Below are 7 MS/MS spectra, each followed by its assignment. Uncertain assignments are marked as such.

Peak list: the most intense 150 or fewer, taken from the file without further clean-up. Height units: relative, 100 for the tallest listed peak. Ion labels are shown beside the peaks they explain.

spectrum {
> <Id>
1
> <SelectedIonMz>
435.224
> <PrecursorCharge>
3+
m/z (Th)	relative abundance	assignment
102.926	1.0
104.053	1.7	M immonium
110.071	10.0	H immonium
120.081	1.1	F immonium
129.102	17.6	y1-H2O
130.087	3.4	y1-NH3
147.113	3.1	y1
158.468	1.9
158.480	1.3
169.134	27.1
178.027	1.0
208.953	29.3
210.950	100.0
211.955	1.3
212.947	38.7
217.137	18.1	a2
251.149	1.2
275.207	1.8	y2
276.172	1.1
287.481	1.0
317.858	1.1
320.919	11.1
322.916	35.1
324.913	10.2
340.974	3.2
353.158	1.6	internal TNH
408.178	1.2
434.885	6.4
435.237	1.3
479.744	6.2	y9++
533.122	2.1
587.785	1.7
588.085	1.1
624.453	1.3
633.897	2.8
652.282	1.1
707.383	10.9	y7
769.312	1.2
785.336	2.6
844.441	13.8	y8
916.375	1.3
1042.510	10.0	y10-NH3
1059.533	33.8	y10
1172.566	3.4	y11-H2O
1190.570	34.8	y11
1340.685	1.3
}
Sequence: LMTNHGGGNFKK
Confidence: confident, 99%
Protein match: Histidine--tRNA ligase (hisS, P60908)
Organism: Escherichia coli
Residues the ladder does not order: G6-F10

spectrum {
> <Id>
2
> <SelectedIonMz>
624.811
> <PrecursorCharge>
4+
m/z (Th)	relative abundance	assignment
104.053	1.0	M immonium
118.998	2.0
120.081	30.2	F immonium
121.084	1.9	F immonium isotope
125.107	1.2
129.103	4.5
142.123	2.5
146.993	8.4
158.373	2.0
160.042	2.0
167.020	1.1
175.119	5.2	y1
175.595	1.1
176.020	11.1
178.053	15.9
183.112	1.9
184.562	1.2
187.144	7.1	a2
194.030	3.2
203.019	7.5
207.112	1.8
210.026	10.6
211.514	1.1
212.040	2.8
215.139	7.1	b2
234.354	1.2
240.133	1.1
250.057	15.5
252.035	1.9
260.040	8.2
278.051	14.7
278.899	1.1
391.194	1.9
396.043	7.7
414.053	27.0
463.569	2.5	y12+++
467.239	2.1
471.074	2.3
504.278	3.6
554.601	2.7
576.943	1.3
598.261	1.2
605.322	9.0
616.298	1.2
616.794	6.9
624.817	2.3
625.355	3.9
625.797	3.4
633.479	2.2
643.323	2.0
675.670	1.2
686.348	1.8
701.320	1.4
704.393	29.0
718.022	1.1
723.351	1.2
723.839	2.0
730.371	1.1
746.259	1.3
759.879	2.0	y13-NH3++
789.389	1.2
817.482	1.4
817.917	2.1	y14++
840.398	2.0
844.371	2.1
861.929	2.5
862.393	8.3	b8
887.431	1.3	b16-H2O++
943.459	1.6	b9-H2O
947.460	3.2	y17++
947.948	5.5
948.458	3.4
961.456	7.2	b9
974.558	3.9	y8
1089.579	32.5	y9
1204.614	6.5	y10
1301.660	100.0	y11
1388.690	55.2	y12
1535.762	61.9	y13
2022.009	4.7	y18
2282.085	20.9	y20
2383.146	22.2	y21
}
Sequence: LTMEKGDSVFSPDDRIGQLTMR
Confidence: confident, 99%
Protein match: Argininosuccinate synthase (argG, Q8X9M0)
Organism: Escherichia coli
Residues the ladder does not order: M3-E4, G6-S8, R15-M21

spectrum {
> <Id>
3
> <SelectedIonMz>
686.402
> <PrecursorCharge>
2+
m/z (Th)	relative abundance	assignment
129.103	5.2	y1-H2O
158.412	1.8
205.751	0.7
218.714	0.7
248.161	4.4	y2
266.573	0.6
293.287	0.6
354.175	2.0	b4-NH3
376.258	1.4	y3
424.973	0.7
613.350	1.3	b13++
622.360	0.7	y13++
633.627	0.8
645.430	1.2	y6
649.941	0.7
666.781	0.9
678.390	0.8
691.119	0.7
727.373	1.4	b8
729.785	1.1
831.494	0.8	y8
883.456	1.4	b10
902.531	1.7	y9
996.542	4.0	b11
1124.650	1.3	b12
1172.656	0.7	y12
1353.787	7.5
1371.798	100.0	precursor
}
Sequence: KAGNVAADGVIKTK
Confidence: probable, 90%
Protein match: Elongation factor Ts (tsf, P0A6P3)
Organism: Escherichia coli
Residues the ladder does not order: G3-V5, A7-D8, G9-V10

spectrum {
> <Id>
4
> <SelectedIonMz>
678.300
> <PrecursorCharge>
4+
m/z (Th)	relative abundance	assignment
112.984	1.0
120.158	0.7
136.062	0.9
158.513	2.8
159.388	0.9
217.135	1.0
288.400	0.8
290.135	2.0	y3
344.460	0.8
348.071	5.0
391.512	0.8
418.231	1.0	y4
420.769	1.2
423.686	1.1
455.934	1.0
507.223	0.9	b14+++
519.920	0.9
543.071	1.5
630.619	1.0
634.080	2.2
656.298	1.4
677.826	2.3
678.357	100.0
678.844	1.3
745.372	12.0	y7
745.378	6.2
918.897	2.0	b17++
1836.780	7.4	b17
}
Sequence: HGWQGTEEGKHTGNMADEPETKPSS
Confidence: possible, 60%
Competing matches: something unlisted [possible, 40%]

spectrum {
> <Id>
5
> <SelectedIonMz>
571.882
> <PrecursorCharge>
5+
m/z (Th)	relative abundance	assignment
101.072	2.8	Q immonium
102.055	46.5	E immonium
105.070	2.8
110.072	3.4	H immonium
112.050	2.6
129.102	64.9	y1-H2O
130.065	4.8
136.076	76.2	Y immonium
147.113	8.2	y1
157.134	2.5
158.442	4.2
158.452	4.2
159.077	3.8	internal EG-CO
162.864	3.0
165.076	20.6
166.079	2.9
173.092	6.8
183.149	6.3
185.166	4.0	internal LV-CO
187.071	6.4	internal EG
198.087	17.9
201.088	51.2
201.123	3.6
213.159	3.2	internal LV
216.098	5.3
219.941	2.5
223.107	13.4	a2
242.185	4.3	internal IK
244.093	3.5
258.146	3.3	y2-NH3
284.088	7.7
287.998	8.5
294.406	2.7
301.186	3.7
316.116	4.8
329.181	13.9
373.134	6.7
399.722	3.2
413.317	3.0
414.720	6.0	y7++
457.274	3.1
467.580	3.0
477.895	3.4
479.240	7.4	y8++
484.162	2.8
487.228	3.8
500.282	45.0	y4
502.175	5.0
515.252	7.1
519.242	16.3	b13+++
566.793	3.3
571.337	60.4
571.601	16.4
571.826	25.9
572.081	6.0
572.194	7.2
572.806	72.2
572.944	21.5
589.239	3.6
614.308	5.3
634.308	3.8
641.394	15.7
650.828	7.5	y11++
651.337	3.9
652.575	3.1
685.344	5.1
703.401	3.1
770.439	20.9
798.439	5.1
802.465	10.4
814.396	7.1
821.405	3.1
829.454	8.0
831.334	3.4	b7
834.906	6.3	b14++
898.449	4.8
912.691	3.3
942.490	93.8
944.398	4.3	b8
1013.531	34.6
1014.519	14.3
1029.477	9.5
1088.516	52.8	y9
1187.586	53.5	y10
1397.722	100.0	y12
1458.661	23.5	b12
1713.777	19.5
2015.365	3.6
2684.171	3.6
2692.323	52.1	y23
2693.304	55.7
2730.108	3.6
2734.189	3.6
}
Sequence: YSEDHAQIKEWAPLVMEGRDPQQK
Confidence: probable, 90%
Protein match: Malate:quinone oxidoreductase (mqo, Q8XE45)
Organism: Escherichia coli
Residues the ladder does not order: S2-Q7, K9-A12, G18-D20, P21-Q23

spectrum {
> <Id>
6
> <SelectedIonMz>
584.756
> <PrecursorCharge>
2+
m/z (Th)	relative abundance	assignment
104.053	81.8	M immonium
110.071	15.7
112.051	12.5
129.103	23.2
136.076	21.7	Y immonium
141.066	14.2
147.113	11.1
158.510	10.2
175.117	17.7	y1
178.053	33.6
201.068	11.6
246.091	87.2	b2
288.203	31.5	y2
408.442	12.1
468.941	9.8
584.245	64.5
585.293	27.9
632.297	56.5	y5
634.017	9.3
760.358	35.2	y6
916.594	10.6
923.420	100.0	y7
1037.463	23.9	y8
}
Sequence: MNYQNDDLR
Confidence: confident, 99%
Protein match: Phospho-2-dehydro-3-deoxyheptonate aldolase, Phe-sensitive (aroG, P0AB92)
Organism: Escherichia coli
Residues the ladder does not order: N5-D7

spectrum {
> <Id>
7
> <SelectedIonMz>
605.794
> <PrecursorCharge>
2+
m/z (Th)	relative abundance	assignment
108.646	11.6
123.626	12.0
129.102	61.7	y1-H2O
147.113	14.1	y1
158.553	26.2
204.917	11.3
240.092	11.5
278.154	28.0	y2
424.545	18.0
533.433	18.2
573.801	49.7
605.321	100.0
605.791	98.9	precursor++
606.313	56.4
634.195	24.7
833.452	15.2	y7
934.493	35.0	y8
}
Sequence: M[+15.9949]ETDLQAKMK
Confidence: probable, 90%
Protein match: Chaperone protein Skp (skp, P0AEU9)
Organism: Escherichia coli
Residues the ladder does not order: M1-E2, D4-K8

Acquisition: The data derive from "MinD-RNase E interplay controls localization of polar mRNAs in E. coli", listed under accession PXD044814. Species sampled: Escherichia coli. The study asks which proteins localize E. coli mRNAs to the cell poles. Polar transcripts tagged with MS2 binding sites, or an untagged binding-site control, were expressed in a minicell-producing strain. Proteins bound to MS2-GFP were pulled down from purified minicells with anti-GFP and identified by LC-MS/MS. The protease here was trypsin. Source instrument: Q Exactive Plus. Fragment peaks have been charge-reduced to 1+ wherever their charge could be determined.